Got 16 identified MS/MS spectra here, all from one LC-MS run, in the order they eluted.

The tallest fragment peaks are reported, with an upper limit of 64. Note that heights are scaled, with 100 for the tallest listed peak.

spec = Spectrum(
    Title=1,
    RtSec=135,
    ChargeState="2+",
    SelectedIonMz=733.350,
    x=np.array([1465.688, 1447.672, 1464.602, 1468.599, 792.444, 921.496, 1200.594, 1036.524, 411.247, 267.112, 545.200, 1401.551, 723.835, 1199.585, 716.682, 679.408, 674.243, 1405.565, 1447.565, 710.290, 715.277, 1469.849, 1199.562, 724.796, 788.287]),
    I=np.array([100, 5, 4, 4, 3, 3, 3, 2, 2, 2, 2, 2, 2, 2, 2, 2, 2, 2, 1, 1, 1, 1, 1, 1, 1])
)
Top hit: HEYDEGGPGIVHR 90%
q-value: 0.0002
Order taken from the database: H1-E2, P8-I10, V11-R13
Ion assignments: 267.112 (b2), 411.247 (y3), 545.200 (b4), 674.243 (b5), 788.287 (b7), 792.444 (y8), 921.496 (y9), 1036.524 (y10), 1199.585 (y11), 1465.688 (parent)

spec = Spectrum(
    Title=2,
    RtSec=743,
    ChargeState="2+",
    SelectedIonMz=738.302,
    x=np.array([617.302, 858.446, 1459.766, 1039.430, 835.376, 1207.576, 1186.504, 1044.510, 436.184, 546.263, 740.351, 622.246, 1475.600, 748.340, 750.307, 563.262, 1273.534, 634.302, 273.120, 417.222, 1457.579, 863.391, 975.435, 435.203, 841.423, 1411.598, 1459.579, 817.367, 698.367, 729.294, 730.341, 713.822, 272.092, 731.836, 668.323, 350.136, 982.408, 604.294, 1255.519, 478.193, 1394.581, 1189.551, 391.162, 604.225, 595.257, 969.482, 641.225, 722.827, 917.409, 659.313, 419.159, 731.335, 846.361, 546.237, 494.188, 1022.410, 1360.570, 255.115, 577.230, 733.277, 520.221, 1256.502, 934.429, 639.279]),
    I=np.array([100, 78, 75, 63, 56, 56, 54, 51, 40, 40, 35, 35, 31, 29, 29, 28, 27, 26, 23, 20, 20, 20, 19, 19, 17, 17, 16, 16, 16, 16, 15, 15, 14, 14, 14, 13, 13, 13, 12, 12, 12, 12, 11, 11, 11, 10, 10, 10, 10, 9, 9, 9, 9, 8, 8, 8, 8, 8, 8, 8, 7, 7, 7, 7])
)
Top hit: DSSFGM[Oxidation]SNAQMER 99%
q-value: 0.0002
Order taken from the database: M11-R13
Ion assignments: 272.092 (b3-H2O), 273.120 (internal-SNA), 419.159 (b4-H2O), 435.203 (y3), 494.188 (b5), 520.221 (y9++), 546.237 (y4-NH3), 563.262 (y4), 577.230 (b6-CH4SO), 634.302 (y5), 641.225 (b6), 729.294 (parent-H2O++), 730.341 (y6-H2O), 748.340 (y6), 817.367 (y7-H2O), 835.376 (y7), 975.435 (y9-CH4SO), 982.408 (y8), 1022.410 (y9-NH3), 1039.430 (y9), 1186.504 (y10), 1255.519 (y11-H2O), 1256.502 (y11-NH3), 1273.534 (y11), 1360.570 (y12), 1475.600 (parent)

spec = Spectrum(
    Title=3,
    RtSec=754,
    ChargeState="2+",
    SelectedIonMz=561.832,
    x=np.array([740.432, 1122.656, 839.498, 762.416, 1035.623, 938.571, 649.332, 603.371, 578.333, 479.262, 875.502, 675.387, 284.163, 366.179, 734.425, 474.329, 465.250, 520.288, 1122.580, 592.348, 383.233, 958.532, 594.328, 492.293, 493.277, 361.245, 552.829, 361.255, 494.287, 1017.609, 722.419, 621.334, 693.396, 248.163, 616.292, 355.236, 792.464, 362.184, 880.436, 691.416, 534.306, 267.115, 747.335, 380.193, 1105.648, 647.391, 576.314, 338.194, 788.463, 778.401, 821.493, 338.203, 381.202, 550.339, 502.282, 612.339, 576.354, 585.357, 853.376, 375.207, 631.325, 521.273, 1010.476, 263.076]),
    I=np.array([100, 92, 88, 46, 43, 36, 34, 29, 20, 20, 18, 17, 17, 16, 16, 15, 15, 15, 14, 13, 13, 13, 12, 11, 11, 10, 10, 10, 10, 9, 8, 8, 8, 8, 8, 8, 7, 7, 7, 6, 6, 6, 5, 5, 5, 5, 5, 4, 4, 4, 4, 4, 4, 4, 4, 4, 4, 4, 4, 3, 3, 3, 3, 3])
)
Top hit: SPVVHEILTK 99%
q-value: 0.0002
Order taken from the database: T9-K10
Ion assignments: 248.163 (y2), 284.163 (b3), 355.236 (a4), 361.245 (y3), 362.184 (internal-HEI-H2O), 366.179 (internal-VHE), 380.193 (internal-HEI), 383.233 (b4), 465.250 (internal-VVHE), 474.329 (y4), 479.262 (internal-VHEI), 492.293 (a5), 493.277 (internal-HEIL), 502.282 (b5-H2O), 520.288 (b5), 552.829 (parent-H2O++), 585.357 (y5-H2O), 603.371 (y5), 621.334 (a6), 631.325 (b6-H2O), 649.332 (b6), 675.387 (internal-PVVHEI), 722.419 (y6-H2O), 734.425 (a7), 740.432 (y6), 762.416 (b7), 821.493 (y7-H2O), 839.498 (y7), 875.502 (b8), 938.571 (y8), 958.532 (b9-H2O), 1017.609 (y9-H2O), 1035.623 (y9), 1122.656 (parent)

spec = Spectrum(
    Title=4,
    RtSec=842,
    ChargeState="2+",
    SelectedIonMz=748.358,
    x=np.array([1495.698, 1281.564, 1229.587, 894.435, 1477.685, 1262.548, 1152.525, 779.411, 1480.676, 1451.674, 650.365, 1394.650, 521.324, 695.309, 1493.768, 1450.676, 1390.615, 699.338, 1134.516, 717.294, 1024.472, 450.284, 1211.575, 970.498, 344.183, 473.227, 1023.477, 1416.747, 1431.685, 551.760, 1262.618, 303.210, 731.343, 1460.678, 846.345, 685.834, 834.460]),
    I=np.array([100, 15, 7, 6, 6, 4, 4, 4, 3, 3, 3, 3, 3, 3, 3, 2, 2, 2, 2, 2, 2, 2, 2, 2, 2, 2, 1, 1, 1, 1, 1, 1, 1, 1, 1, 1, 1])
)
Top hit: TLEEEDEEAFKR 90%
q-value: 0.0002
Order taken from the database: F10-R12
Ion assignments: 344.183 (b3), 450.284 (y3), 473.227 (b4), 521.324 (y4), 650.365 (y5), 717.294 (b6), 779.411 (y6), 846.345 (b7), 894.435 (y7), 1023.477 (y8), 1024.472 (y8 isotope), 1134.516 (y9-H2O), 1152.525 (y9), 1281.564 (y10), 1394.650 (y11), 1495.698 (parent)

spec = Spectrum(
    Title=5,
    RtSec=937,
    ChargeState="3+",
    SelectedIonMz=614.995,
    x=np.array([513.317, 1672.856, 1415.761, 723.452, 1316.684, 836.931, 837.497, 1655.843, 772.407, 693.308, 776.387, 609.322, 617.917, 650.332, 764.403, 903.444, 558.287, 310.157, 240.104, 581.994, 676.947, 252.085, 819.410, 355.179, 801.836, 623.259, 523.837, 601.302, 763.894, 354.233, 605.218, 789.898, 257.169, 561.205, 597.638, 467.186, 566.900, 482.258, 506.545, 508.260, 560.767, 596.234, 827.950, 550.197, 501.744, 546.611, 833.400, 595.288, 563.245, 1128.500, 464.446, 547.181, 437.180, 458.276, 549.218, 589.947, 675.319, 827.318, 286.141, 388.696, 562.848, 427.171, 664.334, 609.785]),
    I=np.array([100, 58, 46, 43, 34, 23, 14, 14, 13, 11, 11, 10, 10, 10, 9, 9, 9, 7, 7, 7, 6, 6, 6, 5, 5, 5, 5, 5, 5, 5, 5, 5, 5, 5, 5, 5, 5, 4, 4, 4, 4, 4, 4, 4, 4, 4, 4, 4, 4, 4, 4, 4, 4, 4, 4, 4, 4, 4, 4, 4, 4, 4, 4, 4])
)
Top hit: GIEQVNNNHNPIPIQR 90%
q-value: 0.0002
From protein: 60 kDa chaperonin, putative (PBANKA_1446800, A0A509AS38)
Protein positions: 169-184
Order taken from the database: G1-I2, N6-H9, P11-I12, P13-R16
Ion assignments: 513.317 (y4), 558.287 (y14+++), 560.767 (b10++), 609.322 (parent-NH3+++), 650.332 (y11-NH3++), 723.452 (y6), 763.894 (y13-NH3++), 772.407 (y13++), 836.931 (y14++), 837.497 (y7), 1316.684 (y11), 1415.761 (y12), 1655.843 (y14-NH3), 1672.856 (y14)

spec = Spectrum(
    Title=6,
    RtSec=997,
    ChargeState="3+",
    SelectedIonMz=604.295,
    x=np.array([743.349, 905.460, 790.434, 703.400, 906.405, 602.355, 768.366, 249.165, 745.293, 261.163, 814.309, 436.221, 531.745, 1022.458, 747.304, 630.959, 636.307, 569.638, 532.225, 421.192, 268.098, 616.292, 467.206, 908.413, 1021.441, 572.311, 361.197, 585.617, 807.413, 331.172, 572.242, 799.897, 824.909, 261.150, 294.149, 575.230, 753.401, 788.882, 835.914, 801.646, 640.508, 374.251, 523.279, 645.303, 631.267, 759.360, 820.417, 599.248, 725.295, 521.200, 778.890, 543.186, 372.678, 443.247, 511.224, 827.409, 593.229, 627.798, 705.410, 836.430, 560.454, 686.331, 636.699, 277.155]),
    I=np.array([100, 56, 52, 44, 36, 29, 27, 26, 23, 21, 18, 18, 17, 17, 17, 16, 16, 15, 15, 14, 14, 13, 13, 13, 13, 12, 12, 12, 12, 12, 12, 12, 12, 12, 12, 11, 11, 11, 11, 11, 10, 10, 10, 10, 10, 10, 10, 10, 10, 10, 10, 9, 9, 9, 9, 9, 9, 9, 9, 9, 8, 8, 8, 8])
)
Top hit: YLSHNAGYDSTDILNK 90%
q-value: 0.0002
From protein: T-complex protein 1 subunit eta (PBANKA_0406500, A0A509AFF6)
Protein positions: 450-465
Order taken from the database: Y1-L2, S3-A6, D12-K16
Ion assignments: 277.155 (b2), 511.224 (b9++), 602.355 (y5), 686.331 (b6), 703.400 (y6), 743.349 (b7), 790.434 (y7), 905.460 (y8), 906.405 (b8), 1021.441 (b9)

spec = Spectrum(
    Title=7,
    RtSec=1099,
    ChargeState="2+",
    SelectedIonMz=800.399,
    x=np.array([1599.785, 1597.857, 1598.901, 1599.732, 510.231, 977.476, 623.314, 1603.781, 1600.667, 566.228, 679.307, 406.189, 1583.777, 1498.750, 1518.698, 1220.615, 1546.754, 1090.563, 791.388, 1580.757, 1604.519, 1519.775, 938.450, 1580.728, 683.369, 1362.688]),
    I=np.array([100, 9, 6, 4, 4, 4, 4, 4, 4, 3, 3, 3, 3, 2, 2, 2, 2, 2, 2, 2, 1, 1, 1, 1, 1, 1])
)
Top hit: THAAEIGQLLC[Carbamidomethyl]GSDK 90%
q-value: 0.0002
Order taken from the database: H2-E5, G7-L9, G12-K15
Ion assignments: 406.189 (y4), 510.231 (b5), 566.228 (y5), 623.314 (b6), 679.307 (y6), 791.388 (parent-H2O++), 977.476 (y9), 1090.563 (y10), 1498.750 (y14), 1599.785 (parent)

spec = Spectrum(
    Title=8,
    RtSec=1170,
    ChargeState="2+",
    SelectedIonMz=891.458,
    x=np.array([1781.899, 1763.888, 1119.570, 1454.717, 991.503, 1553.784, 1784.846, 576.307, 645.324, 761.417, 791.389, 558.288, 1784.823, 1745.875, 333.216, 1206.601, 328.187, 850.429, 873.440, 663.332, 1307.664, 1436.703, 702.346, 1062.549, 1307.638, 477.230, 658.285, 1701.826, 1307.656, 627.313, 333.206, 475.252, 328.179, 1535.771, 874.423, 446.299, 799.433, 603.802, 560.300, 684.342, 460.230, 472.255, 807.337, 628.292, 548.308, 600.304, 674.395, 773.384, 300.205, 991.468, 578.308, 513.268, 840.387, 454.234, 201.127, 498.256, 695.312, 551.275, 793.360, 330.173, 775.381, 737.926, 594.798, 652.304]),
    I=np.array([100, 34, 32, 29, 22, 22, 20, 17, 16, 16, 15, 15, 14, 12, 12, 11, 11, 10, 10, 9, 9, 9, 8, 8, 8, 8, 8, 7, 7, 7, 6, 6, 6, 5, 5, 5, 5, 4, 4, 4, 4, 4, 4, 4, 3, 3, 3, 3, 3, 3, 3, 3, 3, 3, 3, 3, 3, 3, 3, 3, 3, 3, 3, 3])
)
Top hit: EVVFTSGATESNNISVK 99%
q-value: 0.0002
Order taken from the database: E1-V2, T9-E10, S15-K17
Ion assignments: 201.127 (a2), 328.187 (b3), 333.216 (y3), 446.299 (y4), 475.252 (b4), 548.308 (a5), 551.275 (y11-H2O++), 558.288 (b5-H2O), 576.307 (b5), 594.798 (y12-H2O++), 603.802 (y12++), 645.324 (b6-H2O), 663.332 (b6), 674.395 (y6), 702.346 (b7-H2O), 761.417 (y7), 773.384 (b8-H2O), 791.389 (b8), 873.440 (y8-NH3), 874.423 (b9-H2O), 991.503 (y9), 1062.549 (y10), 1119.570 (y11), 1206.601 (y12), 1307.638 (y13), 1436.703 (y14-H2O), 1454.717 (y14), 1535.771 (y15-H2O), 1553.784 (y15), 1781.899 (parent)

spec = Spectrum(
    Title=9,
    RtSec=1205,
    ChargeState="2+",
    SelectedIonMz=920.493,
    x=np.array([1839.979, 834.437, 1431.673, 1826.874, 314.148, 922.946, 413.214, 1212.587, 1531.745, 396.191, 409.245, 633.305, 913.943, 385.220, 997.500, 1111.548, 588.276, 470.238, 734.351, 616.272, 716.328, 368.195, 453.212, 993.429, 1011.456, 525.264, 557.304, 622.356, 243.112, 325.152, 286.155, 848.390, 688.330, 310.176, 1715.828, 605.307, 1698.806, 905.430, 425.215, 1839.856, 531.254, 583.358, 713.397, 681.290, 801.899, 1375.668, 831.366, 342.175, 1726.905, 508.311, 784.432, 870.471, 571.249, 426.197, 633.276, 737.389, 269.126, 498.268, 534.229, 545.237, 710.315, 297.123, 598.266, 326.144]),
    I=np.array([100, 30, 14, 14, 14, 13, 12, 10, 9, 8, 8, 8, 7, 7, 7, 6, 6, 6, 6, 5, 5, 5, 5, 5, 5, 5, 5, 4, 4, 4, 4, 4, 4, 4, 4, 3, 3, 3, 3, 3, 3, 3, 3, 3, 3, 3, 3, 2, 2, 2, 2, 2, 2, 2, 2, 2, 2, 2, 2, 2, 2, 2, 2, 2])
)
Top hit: IKNQVTGEWAGVPDVAR 90%
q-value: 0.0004
Order taken from the database: K2-V5, T6-E8, G11-V12, P13-R17
Ion assignments: 557.304 (y5), 583.358 (b5), 713.397 (y7), 784.432 (y8), 870.471 (b8), 1726.905 (y16), 1839.979 (parent)

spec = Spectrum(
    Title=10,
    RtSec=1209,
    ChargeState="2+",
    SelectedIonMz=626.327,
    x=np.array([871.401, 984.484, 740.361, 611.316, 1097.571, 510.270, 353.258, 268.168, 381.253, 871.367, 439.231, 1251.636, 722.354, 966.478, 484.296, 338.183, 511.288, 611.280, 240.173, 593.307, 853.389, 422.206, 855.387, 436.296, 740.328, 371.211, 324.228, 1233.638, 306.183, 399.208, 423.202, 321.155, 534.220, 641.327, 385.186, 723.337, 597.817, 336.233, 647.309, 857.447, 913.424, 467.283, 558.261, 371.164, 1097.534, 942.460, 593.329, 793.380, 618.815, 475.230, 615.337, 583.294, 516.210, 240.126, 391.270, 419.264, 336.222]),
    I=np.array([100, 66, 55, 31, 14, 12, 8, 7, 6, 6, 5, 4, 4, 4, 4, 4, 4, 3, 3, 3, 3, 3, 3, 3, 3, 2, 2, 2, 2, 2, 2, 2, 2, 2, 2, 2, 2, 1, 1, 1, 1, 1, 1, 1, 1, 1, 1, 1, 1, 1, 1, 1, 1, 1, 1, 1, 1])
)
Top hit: GPILMETATYR 99%
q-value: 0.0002
Order taken from the database: Y10-R11
Ion assignments: 240.173 (a3), 268.168 (b3), 321.155 (y2-NH3), 324.228 (internal-PIL), 338.183 (y2), 353.258 (a4), 381.253 (b4), 422.206 (y3-NH3), 439.231 (y3), 510.270 (y4), 593.307 (y5-H2O), 597.817 (y10++), 611.316 (y5), 641.327 (b6), 722.354 (y6-H2O), 723.337 (y6-NH3), 740.361 (y6), 853.389 (y7-H2O), 871.401 (y7), 966.478 (y8-H2O), 984.484 (y8), 1097.571 (y9)

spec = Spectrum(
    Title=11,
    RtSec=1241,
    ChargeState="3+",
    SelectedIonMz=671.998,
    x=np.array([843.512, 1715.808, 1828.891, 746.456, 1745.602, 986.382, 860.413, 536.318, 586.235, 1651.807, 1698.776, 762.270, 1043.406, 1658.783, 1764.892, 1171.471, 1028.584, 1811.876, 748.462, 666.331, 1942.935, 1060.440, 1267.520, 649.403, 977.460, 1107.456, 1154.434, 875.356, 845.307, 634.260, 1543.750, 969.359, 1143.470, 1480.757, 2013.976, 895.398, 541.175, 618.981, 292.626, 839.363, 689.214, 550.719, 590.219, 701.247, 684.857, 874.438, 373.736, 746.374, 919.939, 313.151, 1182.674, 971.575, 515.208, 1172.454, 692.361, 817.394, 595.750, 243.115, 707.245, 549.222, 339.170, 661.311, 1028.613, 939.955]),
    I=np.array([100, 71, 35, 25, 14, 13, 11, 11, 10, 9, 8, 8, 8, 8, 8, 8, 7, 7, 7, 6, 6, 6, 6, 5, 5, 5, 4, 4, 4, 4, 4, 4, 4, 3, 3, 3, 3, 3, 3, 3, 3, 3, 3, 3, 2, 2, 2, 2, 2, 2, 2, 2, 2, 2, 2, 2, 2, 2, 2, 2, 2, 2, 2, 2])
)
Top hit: ANIGDC[Carbamidomethyl]HAM[Oxidation]GQPPITFIR 99%
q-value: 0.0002
Order taken from the database: H7-A8, T15-R18
Ion assignments: 339.170 (b4-NH3), 373.736 (y6++), 536.318 (y4), 586.235 (b11++), 649.403 (y5), 692.361 (y12++), 746.456 (y6), 839.363 (b8), 843.512 (y7), 969.359 (b9-NH3), 971.575 (y8), 986.382 (b9), 1028.584 (y9), 1043.406 (b10), 1143.470 (a11), 1154.434 (b11-NH3), 1171.471 (b11), 1182.674 (y11-CH4SO), 1543.750 (y13), 1651.807 (y15-CH4SO), 1658.783 (y14), 1698.776 (y15-NH3), 1715.808 (y15), 1764.892 (y16-CH4SO), 1811.876 (y16-NH3), 1828.891 (y16), 1942.935 (y17), 2013.976 (parent)

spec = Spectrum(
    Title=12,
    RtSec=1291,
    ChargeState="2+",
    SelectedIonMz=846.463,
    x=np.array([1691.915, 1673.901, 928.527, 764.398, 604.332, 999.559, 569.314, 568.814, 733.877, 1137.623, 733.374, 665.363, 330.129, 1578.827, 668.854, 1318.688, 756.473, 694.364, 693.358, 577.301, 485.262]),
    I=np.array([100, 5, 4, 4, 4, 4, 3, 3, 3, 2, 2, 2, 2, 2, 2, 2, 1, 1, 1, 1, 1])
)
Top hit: ILEEAHAGDQLGALVR 99%
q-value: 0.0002
Order taken from the database: G8-D9, Q10-R16
Ion assignments: 330.129 (internal-EEA), 485.262 (b4), 568.814 (y11++), 569.314 (y11++ isotope), 604.332 (y12++), 665.363 (a6), 668.854 (y13++), 693.358 (b6), 733.374 (y14++), 733.877 (y14++ isotope), 756.473 (y7), 764.398 (b7), 928.527 (y9), 999.559 (y10), 1318.688 (y13-H2O), 1578.827 (y15), 1691.915 (parent)

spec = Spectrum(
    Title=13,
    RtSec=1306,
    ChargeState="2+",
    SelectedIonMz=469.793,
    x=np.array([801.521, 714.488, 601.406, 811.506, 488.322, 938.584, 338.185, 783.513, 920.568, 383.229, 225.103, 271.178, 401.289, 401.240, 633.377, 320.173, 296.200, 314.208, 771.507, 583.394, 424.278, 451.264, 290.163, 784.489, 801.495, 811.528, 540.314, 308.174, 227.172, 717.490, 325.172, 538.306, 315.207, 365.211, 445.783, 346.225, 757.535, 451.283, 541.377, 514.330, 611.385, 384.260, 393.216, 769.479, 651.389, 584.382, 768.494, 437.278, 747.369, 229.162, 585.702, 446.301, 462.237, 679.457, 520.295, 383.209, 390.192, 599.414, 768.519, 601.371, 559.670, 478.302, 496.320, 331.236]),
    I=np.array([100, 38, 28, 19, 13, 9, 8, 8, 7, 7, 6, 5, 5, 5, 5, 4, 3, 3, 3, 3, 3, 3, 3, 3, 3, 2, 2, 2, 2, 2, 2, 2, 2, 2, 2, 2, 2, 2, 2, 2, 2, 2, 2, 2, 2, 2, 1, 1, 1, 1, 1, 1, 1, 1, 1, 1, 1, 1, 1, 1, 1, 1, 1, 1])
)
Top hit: HSLLSLLR 99%
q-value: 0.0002
Order taken from the database: L7-R8
Ion assignments: 225.103 (b2), 271.178 (y2-NH3), 296.200 (internal-SLL-H2O), 314.208 (internal-SLL), 320.173 (b3-H2O), 338.185 (b3), 384.260 (y3-NH3), 401.240 (internal-SLLS), 401.289 (y3), 451.264 (b4), 488.322 (y4), 520.295 (b5-H2O), 538.306 (b5), 583.394 (y5-H2O), 584.382 (y5-NH3), 601.406 (y5), 633.377 (b6-H2O), 651.389 (b6), 714.488 (y6), 783.513 (y7-H2O), 784.489 (y7-NH3), 801.521 (y7), 938.584 (parent)

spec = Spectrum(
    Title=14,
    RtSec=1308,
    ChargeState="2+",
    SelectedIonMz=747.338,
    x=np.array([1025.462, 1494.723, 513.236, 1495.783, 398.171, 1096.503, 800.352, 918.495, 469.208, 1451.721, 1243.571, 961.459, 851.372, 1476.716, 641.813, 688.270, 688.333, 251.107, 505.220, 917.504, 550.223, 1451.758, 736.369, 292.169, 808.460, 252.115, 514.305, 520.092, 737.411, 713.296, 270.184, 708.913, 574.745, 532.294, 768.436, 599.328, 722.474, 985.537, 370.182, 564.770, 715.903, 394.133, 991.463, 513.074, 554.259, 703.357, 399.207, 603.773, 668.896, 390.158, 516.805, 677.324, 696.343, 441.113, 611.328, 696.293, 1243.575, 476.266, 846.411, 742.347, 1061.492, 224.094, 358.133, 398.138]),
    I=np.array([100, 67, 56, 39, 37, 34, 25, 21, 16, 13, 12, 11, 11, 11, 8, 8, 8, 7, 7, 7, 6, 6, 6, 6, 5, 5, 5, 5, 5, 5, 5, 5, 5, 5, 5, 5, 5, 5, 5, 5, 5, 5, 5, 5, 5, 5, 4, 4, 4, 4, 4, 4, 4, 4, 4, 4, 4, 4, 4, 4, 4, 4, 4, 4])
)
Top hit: SYFAPQLDDM[Oxidation]YK 90%
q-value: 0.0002
Order taken from the database: S1-Y2, P5-Q6, L7-K12
Ion assignments: 251.107 (b2), 292.169 (y2-H2O), 370.182 (a3), 398.171 (b3), 469.208 (b4), 513.236 (y8++), 800.352 (y6), 1025.462 (y8), 1096.503 (y9), 1243.571 (y10)

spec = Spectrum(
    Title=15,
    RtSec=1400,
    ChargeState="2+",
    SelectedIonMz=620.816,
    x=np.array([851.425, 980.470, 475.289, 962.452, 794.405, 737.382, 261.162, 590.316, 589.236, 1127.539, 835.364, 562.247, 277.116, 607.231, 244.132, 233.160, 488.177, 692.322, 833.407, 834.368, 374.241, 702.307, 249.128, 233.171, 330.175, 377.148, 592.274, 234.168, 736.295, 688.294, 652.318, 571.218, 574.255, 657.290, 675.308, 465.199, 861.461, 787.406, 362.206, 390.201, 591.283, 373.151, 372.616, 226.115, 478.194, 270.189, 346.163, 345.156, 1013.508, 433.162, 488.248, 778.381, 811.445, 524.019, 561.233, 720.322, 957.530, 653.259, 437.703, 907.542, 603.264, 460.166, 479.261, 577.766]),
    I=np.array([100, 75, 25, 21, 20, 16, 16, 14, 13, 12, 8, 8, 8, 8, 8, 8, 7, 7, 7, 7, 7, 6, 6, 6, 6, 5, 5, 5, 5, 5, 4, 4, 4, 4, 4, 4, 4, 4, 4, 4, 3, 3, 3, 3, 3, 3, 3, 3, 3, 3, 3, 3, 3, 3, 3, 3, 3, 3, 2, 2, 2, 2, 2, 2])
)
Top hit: LFEGGFDTLNK 99%
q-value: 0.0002
Order taken from the database: N10-K11
Ion assignments: 244.132 (y2-NH3), 261.162 (b2), 362.206 (a3), 374.241 (y3), 377.148 (internal-GGFD), 390.201 (b3), 475.289 (y4), 590.316 (y5), 737.382 (y6), 794.405 (y7), 833.407 (y8-H2O), 851.425 (y8), 962.452 (b9-H2O), 980.470 (b9), 1127.539 (y10)

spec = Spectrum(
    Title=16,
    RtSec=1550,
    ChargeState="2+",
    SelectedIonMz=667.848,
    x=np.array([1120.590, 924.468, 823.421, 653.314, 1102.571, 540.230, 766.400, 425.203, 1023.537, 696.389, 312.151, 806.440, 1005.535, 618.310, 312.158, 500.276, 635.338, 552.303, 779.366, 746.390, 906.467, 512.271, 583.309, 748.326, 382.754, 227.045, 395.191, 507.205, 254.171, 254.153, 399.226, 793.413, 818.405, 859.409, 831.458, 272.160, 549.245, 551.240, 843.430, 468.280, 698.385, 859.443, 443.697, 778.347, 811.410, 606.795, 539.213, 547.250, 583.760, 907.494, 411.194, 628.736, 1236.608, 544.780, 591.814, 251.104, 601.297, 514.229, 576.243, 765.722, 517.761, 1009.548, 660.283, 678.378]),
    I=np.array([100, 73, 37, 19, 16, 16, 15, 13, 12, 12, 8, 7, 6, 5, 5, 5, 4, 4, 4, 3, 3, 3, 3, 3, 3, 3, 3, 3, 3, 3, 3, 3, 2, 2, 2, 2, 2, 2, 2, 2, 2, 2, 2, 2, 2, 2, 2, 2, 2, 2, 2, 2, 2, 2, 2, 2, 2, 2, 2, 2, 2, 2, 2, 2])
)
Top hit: VDPVTGLIDYDK 99%
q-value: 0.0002
Order taken from the database: Y10-K12
Ion assignments: 272.160 (internal-TGL), 312.158 (b3), 399.226 (internal-GLID), 425.203 (y3), 468.280 (internal-PVTGL), 507.205 (internal-IDYD), 512.271 (b5), 540.230 (y4), 618.310 (y11++), 653.314 (y5), 766.400 (y6), 823.421 (y7), 924.468 (y8), 1005.535 (y9-H2O), 1023.537 (y9), 1102.571 (y10-H2O), 1120.590 (y10)

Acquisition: Digestion was done with trypsin. Note that the instrument was timsTOF Pro.